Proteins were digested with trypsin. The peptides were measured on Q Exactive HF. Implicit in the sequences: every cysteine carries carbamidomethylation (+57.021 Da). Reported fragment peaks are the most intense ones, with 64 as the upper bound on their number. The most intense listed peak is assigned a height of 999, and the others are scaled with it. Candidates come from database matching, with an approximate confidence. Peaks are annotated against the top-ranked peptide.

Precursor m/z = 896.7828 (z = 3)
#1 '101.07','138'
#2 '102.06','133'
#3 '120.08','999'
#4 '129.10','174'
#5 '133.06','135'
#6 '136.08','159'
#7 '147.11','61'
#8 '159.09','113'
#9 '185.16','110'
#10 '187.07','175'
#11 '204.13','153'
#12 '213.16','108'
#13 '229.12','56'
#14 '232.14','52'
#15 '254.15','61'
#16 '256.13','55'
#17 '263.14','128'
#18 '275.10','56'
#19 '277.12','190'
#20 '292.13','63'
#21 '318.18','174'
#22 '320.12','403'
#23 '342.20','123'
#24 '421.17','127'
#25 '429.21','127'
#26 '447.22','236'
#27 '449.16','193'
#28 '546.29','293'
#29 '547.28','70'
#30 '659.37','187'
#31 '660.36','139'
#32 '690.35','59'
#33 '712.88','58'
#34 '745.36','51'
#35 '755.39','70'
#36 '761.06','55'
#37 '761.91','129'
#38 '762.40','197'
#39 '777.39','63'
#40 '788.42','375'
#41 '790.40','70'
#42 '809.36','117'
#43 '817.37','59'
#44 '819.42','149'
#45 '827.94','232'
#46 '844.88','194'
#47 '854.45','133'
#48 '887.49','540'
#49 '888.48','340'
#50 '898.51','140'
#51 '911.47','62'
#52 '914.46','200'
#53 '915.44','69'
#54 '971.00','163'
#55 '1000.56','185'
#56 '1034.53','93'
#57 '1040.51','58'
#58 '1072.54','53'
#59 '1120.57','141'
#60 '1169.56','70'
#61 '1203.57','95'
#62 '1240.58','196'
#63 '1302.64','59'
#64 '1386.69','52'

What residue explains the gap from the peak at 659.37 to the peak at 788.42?
The interval measures 129.05 and matches glutamate (E), residue mass 129.04.

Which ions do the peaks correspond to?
{"y1": 147.11, "y2": 204.13, "y3": 318.18, "y4": 447.22, "y5": 546.29, "y6": 659.37, "y7": 788.42, "y8": 887.49, "y9": 1000.56, "y13": 1386.69, "y21 2+": 1120.57, "b3": 320.12, "b4": 449.16, "b8": 817.37, "b11": 1203.57, "b12": 1302.64, "b15 2+": 809.36, "b16 2+": 844.88, "y1-H2O": 129.10, "y4-H2O": 429.21, "a3": 292.13, "a4": 421.17, "int. IV-CO": 185.16, "int. GE": 187.07, "int. IV": 213.16, "int. EV": 229.12, "int. PAS": 256.13, "int. FE": 277.12, "int. IVE": 342.20, "imm. E": 102.06, "imm. F": 120.08}

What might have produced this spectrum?
N[+0.9840]GFEPASLKEEVGEEAIVELVENGK
Reliability: near certain, 98%

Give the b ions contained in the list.
b3, b4, b8, b11, b12, b15 and b16.